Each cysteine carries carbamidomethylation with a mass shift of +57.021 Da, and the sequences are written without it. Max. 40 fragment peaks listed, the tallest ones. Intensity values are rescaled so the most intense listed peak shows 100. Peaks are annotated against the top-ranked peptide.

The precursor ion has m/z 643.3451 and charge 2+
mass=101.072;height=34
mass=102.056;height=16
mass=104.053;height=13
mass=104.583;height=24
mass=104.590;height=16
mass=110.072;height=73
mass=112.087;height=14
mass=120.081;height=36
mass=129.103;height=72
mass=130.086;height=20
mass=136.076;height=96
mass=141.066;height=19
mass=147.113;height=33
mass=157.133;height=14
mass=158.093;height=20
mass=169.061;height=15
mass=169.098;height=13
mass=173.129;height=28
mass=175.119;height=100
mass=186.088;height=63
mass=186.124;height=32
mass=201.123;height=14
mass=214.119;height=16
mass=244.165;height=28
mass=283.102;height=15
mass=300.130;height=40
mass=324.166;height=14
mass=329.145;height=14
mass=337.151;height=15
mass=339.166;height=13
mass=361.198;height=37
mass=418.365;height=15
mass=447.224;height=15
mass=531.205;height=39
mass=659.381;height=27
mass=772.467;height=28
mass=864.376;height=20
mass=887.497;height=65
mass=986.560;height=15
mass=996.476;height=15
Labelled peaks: y1 at 175.119, y5 at 659.381, y6 at 772.467, y7 at 887.497, y8 at 986.560, b2 at 186.088, b3 at 300.130, b2-NH3 at 169.061, b3-NH3 at 283.102, a2 at 158.093, internal NVD at 329.145, imm(E) at 102.056, imm(R-NH3) at 112.087
Assignment: ANNVDIENLKR
Reliability: 99%
Modified residues: none | Chemical formula: C53H92N18O19 | Matched intensity: 36% | Bond coverage: 6 of 10 | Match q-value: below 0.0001 | Source protein: Peptidase, M23 family (L490_2838, A0ABR4RBI6) | Position in protein: 80-90 | Measured neutral mass: 1284.676 Da | Stretches of unproven order: A1-N2, E7-K10

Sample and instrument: Organism of origin: Bordetella bronchiseptica. Proteins were cut into peptides with trypsin. Analysis was carried out on Q Exactive.